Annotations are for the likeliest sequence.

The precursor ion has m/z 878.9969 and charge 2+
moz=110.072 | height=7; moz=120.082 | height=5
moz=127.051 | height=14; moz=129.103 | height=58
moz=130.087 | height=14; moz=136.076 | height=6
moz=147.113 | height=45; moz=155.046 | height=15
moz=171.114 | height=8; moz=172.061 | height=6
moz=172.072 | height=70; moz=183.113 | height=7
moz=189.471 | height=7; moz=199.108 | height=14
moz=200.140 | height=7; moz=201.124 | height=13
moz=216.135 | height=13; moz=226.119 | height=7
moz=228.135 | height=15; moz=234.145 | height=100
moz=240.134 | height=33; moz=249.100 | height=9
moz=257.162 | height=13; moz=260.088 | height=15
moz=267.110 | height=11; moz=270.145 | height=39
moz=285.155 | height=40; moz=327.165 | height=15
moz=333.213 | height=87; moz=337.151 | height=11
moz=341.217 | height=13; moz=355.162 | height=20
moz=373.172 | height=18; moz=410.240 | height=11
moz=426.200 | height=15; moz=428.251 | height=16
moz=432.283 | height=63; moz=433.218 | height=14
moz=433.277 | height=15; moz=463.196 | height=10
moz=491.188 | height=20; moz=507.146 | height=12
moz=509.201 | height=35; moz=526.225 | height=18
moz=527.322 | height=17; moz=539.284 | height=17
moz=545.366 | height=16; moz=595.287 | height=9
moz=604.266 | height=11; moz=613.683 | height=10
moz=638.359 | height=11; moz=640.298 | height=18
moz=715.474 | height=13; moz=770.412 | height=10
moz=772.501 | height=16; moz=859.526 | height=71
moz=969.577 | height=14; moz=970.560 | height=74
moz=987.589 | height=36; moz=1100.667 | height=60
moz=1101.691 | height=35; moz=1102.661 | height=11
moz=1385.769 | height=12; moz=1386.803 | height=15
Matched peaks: 147.113: y1, 234.145: y2, 333.213: y3, 432.283: y4, 545.366: y5, 715.474: y7, 772.501: y8, 859.526: y9, 987.589: y10, 1100.667: y11, 172.072: b2, 285.155: b3, 770.412: b8, 129.103: y1-H2O, 130.087: y1-NH3, 216.135: y2-H2O, 969.577: y10-H2O, 970.560: y10-NH3, 155.046: b2-NH3, 355.162: b4-NH3, 526.225: b6-H2O, 640.298: b7-NH3, 257.162: a3, 171.114: int(GL), 183.113: int(LS-H2O), 200.140: int(NL-CO), 201.124: int(LS), 228.135: int(NL), 260.088: int(SGD), 341.217: int(GGLL), 373.172: int(LSGD)
Top hit: GNLSGDLLQSGGLLVVSK [firm, 99%]
Calculated monoisotopic mass: 1755.9731 Da
Precursor mass error: +3.5 ppm
Share of listed intensity explained: 67%
Cleavages seen: 12 of 17
Precursor neutral mass: 1755.979 Da

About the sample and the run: The sample was obtained from Homo sapiens. Fragmentation = HCD.